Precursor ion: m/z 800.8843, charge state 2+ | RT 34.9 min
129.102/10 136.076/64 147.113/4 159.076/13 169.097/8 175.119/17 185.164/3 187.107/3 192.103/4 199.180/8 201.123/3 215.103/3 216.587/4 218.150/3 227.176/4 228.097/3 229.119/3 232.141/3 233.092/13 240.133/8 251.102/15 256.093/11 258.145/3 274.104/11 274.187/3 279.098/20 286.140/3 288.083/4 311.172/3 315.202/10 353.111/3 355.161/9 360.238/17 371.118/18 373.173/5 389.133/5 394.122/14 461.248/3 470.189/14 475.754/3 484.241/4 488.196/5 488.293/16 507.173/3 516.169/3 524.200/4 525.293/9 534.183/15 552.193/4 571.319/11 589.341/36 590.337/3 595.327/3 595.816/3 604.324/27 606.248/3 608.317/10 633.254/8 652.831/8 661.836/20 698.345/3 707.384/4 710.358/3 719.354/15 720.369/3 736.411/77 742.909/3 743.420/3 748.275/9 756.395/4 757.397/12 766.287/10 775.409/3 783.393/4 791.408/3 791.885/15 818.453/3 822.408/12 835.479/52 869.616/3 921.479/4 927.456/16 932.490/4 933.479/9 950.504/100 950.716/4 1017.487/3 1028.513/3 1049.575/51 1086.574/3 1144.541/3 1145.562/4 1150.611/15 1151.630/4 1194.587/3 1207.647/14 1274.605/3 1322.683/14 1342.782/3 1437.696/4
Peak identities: 129.102 -> y1-H2O | 136.076 -> imm(Y) | 147.113 -> y1 | 159.076 -> GT internal | 187.107 -> VD-CO internal | 201.123 -> TV internal | 215.103 -> VD internal | 240.133 -> GTV-H2O internal | 251.102 -> a2 | 256.093 -> DGT-H2O internal | 258.145 -> GTV internal | 274.104 -> DGT internal | 279.098 -> b2 | 288.083 -> DDG internal | 360.238 -> y3 | 373.173 -> DGTV internal | 389.133 -> DDGT internal | 394.122 -> b3 | 475.754 -> y8^2+ | 488.293 -> y4 | 524.200 -> a5 | 525.293 -> y9^2+ | 534.183 -> b5-H2O | 552.193 -> b5 | 589.341 -> y5 | 595.327 -> y11-H2O^2+ | 595.816 -> y11-NH3^2+ | 604.324 -> y11^2+ | 633.254 -> b6-H2O | 652.831 -> y12-H2O^2+ | 661.836 -> y12^2+ | 719.354 -> y13^2+ | 736.411 -> y6 | 748.275 -> b7-H2O | 766.287 -> b7 | 791.885 -> precursor-H2O^2+ | 818.453 -> y7-NH3 | 835.479 -> y7 | 932.490 -> y8-H2O | 933.479 -> y8-NH3 | 950.504 -> y8 | 1049.575 -> y9 | 1150.611 -> y10 | 1207.647 -> y11 | 1322.683 -> y12 | 1437.696 -> y13
What it could be:
#1 YDDGTVDVFTQGRK: 99%
Modified residues: none
Precursor error: +0.7 ppm
Matched intensity: 73%
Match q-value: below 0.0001
From protein: Proteasome-associated ATPase (arc, Q0RLU1)
Position in protein: 118-131
Taxon: Frankia alni
Neutral mass: 1599.754 Da

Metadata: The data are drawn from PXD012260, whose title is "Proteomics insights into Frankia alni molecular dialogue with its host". organism=Frankia alni ACN14a. Conditions of this sample: strain: ACN14a. Proteins were proteolysed with trypsin. Spectrometer: Q Exactive.